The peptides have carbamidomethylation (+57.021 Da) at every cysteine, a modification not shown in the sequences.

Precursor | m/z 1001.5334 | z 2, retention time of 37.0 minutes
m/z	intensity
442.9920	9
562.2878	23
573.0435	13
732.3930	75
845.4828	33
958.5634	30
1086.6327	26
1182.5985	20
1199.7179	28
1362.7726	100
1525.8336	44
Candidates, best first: {"LDTFYYLQLLGISVGGSR": "high"}
Modified residues: none
Molecular formula: C93H144N22O27
Explained intensity: 89%
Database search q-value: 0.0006
Precursor neutral mass: 2001.052 Da
Order not fixed by the main ion series: L1-F4, G11-I12, S13-R18
Annotation: y13 1362.77, y8 732.39, y14 1525.83, y9 845.48, y10 958.56, y12 1199.72, y11 1086.63, y6 562.29

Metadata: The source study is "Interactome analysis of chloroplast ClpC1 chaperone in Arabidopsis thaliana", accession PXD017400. Sample from Arabidopsis thaliana. Conditions of this sample: material: rosette leaf, StrepTactin affinity eluate. The proteins had been digested by trypsin. The mass spectrometer was Q Exactive.